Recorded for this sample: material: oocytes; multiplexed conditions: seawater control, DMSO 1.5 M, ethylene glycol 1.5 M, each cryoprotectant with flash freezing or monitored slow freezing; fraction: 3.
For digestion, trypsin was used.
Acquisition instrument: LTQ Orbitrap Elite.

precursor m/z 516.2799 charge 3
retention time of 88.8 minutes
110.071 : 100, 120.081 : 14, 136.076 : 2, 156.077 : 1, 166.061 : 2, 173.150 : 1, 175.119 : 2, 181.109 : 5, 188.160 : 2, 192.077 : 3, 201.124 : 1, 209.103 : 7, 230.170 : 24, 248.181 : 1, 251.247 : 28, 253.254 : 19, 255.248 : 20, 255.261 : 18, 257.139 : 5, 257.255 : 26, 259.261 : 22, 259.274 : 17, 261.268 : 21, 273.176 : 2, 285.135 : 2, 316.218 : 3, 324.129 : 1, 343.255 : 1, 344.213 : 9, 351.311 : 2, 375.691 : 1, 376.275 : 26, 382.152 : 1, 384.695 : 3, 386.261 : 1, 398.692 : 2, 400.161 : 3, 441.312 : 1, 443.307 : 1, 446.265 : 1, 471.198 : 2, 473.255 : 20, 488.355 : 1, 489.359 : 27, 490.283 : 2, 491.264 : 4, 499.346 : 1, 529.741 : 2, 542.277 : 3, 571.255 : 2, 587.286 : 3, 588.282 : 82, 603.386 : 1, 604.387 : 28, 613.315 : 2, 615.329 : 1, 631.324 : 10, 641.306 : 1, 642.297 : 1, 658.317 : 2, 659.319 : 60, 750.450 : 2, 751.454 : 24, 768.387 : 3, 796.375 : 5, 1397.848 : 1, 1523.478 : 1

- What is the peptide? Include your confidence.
    (+229.16)-NEN(+0.98)AHFDIK(+229.16) (prob. 99%)

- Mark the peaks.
  Imm-H = 110.071, Imm-F = 120.081, int. AH-28 = 181.109, int. AH = 209.103, intact tag = 230.170, int. HF-28 = 257.139, int. HF = 285.135, a1 = 316.218, int. N(+0.98)AH = 324.129, b1 = 344.213, y1 = 376.275, b5^2+ = 398.692, int. HFD = 400.161, int. N(+0.98)AHF = 471.198, b2 = 473.255, y2 = 489.359, b7^2+ = 529.741, b3-17 = 571.255, b3 = 588.282, y3 = 604.387, a4 = 631.324, b4-18 = 641.306, b4-17 = 642.297, b4 = 659.319, y4 = 751.454, a5 = 768.387, b5 = 796.375

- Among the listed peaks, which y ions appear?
  y1, y2, y3 and y4.